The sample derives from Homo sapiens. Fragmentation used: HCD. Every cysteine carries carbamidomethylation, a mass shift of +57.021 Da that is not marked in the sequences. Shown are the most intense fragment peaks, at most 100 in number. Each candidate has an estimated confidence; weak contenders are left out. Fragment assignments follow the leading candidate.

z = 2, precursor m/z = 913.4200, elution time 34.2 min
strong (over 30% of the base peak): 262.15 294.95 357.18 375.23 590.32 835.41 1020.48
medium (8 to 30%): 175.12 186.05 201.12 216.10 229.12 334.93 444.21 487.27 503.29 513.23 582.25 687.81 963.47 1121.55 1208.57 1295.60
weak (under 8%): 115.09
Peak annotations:
175.12 y1
201.12 a2
216.10 internal-QS
229.12 b2
262.15 y2
357.18 b3
375.23 y3
444.21 b4
503.29 y4
513.23 b5-H2O
590.32 y5
835.41 y7
963.47 y8
1020.48 y9
1208.57 y11
1295.60 y12
ID: DIQSSSSTGQNMSQISR, probability 0.99
Elemental formula: C70H120N24O31S
Monoisotopic mass: 1824.8272 Da
Precursor mass error: -1.0 ppm
Source protein: Aryl hydrocarbon receptor nuclear translocator 2 (ARNT2, Q9HBZ2)
Location: 549-565
Measured neutral mass: 1824.825 Da